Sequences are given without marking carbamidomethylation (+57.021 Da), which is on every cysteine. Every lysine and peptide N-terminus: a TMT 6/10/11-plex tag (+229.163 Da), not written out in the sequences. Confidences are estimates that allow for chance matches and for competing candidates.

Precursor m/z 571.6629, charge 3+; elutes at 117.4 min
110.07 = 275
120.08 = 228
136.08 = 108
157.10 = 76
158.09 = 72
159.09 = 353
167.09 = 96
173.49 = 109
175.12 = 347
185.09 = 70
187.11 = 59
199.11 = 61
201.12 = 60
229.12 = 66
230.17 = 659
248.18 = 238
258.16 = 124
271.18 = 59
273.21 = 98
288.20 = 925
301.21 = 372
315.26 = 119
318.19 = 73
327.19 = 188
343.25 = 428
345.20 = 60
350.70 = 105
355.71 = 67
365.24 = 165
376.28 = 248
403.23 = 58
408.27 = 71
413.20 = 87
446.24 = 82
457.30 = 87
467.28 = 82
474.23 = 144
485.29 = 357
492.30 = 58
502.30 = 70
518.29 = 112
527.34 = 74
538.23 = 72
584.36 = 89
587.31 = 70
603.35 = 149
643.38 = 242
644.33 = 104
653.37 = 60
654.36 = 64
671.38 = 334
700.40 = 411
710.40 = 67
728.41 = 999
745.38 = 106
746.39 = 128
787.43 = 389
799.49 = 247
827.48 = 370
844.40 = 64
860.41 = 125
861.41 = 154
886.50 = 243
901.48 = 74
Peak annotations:
| m/z | ion |
|---|---|
| 175.12 | y1 |
| 288.20 | y2 |
| 403.23 | y3 |
| 502.30 | y4 |
| 603.35 | y5 |
| 700.40 | y6 |
| 350.70 | y6²⁺ |
| 787.43 | y7 |
| 886.50 | y8 |
| 343.25 | b1 |
| 527.34 | b3 |
| 584.36 | b4 |
| 728.41 | b6 |
| 827.48 | b7 |
| 158.09 | y1-NH3 |
| 271.18 | y2-NH3 |
| 710.40 | b6-H2O |
| 315.26 | a1 |
| 799.49 | a7 |
| 157.10 | GV internal |
| 185.09 | PS internal |
| 187.11 | VS internal |
| 199.11 | PT internal |
| 201.12 | TV internal |
| 229.12 | DI internal |
| 413.20 | PTVD internal |
| 230.17 | whole tag |
Top hit: LPSGSGVVSPTVDIR
Probability correct: 0.99
Alternatives: none
Modifications: only the fixed ones
Calculated mass: 1711.9671 Da
Precursor error: -0.2 ppm
Bond coverage: 12 of 14
Measured neutral mass: 1711.967 Da
Order taken from the database: P2-S3, S5-G6

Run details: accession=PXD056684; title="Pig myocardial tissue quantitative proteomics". In terms of species, the sample is from Sus scrofa domesticus. Protein cleavage by trypsin. MS instrument: Orbitrap Fusion | fragmentation: HCD.